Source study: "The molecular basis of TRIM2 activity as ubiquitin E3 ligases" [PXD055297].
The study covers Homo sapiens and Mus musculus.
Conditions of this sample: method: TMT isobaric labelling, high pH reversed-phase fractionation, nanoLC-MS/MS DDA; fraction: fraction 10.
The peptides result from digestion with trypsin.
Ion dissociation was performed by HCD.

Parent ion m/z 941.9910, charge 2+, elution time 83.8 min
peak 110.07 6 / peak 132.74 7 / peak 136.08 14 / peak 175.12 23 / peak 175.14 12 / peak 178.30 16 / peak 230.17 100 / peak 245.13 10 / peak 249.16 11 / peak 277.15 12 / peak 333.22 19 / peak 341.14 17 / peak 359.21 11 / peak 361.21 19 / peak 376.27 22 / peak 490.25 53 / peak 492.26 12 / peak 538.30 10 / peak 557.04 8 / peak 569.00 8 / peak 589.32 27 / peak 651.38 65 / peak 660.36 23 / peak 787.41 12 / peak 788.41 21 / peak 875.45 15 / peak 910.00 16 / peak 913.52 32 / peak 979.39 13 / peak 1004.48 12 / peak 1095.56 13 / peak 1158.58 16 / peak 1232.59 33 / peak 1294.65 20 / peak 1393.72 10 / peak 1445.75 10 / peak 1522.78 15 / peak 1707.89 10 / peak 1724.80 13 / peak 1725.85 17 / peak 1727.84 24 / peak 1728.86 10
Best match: (tmt)-MEVAQSELDIYLSR (0.99)
Modifications: a TMT 6/10/11-plex tag on the N-terminus; Elemental formula: C79[13C]4H136N19[15N]O27S; Precursor error: -1.8 ppm; Matched intensity: 64%; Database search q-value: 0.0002; Source protein: Structural maintenance of chromosomes protein 4 (Smc4, Q8CG47)
What each peak is: 136.08 -> Y immonium; 175.12 -> y1; 230.17 -> whole tag; 245.13 -> y2-17; 249.16 -> int(IY-28); 277.15 -> int(IY); 333.22 -> a1; 361.21 -> b1; 490.25 -> b2; 538.30 -> y4; 589.32 -> b3; 651.38 -> y5; 660.36 -> b4; 788.41 -> b5; 875.45 -> b6; 1004.48 -> b7; 1095.56 -> y9; 1232.59 -> b9; 1294.65 -> y11; 1393.72 -> y12; 1522.78 -> y13